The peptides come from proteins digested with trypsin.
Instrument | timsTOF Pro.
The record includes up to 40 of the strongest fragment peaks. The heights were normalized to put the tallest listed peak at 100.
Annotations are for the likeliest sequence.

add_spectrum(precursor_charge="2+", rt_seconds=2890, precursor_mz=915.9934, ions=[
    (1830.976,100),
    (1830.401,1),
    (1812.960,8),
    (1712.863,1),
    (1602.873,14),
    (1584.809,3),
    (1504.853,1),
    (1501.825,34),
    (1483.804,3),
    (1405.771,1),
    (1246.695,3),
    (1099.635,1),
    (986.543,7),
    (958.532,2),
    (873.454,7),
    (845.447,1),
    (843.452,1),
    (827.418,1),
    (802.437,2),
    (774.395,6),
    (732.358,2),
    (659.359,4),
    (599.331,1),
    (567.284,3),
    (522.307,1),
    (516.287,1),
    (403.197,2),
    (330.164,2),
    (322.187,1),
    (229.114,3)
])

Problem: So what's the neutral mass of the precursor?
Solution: Computed: 1829.972 Da. Method: (m/z − 1.00728) × 2.

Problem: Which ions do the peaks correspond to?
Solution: y2 at 322.187, y4 at 522.307, y5 at 659.359, y6 at 774.395, y7 at 873.454, y8 at 986.543, y9 at 1099.635, y10 at 1246.695, y13 at 1501.825, y14 at 1602.873, b2 at 229.114, b3 at 330.164, b7 at 732.358, b8 at 845.447, b9 at 958.532, y13-H2O at 1483.804, b6-H2O at 567.284, b8-H2O at 827.418, parent at 1830.976, int. PGTF at 403.197

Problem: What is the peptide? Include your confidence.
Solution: VETPGTFILVDHSIFR
Confidence: 99%

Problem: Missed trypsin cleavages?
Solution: None.

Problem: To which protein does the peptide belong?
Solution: Copper-containing nitrite reductase (BKM63_13055, A0A1J7BRZ2), residues 303 to 318 (shared; other genes: 1).

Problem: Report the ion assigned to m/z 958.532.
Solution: At m/z 958.532 the ion is b9, which denotes the first 9 residues (VETPGTFIL), charge 1+.